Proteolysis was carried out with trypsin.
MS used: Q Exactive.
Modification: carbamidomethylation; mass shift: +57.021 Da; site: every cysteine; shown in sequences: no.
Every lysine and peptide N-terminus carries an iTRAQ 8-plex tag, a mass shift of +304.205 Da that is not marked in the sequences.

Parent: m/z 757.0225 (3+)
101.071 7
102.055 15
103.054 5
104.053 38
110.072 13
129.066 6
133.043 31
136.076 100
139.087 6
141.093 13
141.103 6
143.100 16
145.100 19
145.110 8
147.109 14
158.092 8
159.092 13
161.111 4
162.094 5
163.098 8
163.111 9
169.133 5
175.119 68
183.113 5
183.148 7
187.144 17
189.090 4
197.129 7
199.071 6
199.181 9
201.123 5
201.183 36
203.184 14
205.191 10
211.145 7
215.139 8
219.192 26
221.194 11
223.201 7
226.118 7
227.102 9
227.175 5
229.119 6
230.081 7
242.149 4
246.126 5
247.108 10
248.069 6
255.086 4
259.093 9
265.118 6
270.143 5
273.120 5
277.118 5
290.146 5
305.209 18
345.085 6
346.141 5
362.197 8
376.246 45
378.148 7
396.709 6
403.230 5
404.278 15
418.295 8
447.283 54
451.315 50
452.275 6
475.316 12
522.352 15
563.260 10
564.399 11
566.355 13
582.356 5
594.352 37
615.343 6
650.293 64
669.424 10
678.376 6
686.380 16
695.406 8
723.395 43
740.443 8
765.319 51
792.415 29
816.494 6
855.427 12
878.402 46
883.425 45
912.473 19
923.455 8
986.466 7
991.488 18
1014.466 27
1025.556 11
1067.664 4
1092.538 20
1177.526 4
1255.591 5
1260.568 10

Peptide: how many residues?
16 residues.

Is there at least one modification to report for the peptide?
No, none.

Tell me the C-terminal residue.
Arginine [R].

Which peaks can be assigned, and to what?
y1 175.119, y2 290.146, y3 403.230, y4 563.260, y5 650.293, y6 765.319, y7 878.402, y8 991.488, y9 1092.538, y10 1255.591, b1 376.246, b2 447.283, b3 594.352, b4 723.395, b5 883.425, b6 1014.466, b7 1177.526, y1-NH3 158.092, y2-NH3 273.120, b8-H2O 1260.568, a3 566.355, a4 695.406, a5 855.427, internal-TL-CO 187.144, internal-TL-H2O 197.129, internal-LL-CO 199.181, internal-LD-CO 201.123, internal-TL 215.139, internal-LL 227.175, internal-LD 229.119, internal-YT-H2O 247.108, internal-SC 248.069, internal-YT 265.118, internal-FE 277.118, immonium E 102.055, immonium M 104.053, immonium C(cam) 133.043, immonium Y 136.076

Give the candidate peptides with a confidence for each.
1. AAFECMYTLLDSCLDR 99%

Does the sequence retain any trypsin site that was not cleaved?
No.

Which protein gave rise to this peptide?
Cullin-associated NEDD8-dissociated protein 1 (CAND1, Q86VP6), residues 1084 to 1099.

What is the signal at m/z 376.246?
The ion b1 accounts for m/z 376.246: the first residue (A), charge 1+.